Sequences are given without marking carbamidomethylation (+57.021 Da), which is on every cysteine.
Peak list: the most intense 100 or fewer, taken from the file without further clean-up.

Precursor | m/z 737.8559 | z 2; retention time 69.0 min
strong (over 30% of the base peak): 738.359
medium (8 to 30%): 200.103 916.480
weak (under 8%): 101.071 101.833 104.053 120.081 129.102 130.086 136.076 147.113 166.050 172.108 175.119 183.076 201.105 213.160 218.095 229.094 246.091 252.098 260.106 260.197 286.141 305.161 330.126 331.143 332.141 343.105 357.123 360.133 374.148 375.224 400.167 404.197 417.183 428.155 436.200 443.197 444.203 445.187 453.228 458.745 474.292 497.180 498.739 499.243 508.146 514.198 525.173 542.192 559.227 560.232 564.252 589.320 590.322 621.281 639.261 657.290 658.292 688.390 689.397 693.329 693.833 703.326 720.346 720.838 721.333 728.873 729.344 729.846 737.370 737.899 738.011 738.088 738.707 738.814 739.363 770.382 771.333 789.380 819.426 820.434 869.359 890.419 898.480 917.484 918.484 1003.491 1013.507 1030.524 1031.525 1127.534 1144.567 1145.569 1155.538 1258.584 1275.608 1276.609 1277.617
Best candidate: AQMNNPMVDVDLK, probability 0.99
Mods: none; Molecular formula: C61H103N17O21S2; Calculated mass: 1473.6956 Da; Explained intensity: 37%; Measured neutral mass: 1473.697 Da
Peak annotations:
y1: 147.113
y2: 260.197
y3: 375.224
y4: 474.292
y5: 589.320
y6: 688.390
y7: 819.426
y8: 916.480
y8 2+: 458.745
y9: 1030.524
y10: 1144.567
y11: 1275.608
b2: 200.103
b3: 331.143
b4: 445.187
b5: 559.227
y1-H2O: 129.102
y1-NH3: 130.086
y9-NH3: 1013.507
y10-NH3: 1127.534
y11-NH3: 1258.584
y12-H2O 2+: 693.329
b2-NH3: 183.076
b4-NH3: 428.155
b6-NH3: 639.261
b8-NH3: 869.359
a2: 172.108
p-NH3 2+: 729.344
internal-MN-CO: 218.095
internal-NN: 229.094
internal-MN: 246.091
internal-QM: 260.106
internal-MNN: 360.133
internal-QMN: 374.148
internal-PMVD: 443.197
internal-PMVDVD: 657.290
imm Q: 101.071
imm M: 104.053
b2 M+1: 201.105
internal-PMVD M+1: 444.203
b5 M+1: 560.232
y5 M+1: 590.322
internal-PMVDVD M+1: 658.292
y6 M+1: 689.397
y12-H2O 2+ M+1: 693.833
p-NH3 2+ M+1: 729.846
y7 M+1: 820.434
y8 M+1: 917.484
y8 M+2: 918.484
y9 M+1: 1031.525
y10 M+1: 1145.569
y11 M+1: 1276.609
y11 M+2: 1277.617

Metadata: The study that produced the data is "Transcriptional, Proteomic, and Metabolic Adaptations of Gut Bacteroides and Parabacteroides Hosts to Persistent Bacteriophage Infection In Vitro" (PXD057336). The digest was prepared with trypsin. Instrument: Orbitrap Exploris 480; fragmentation: HCD.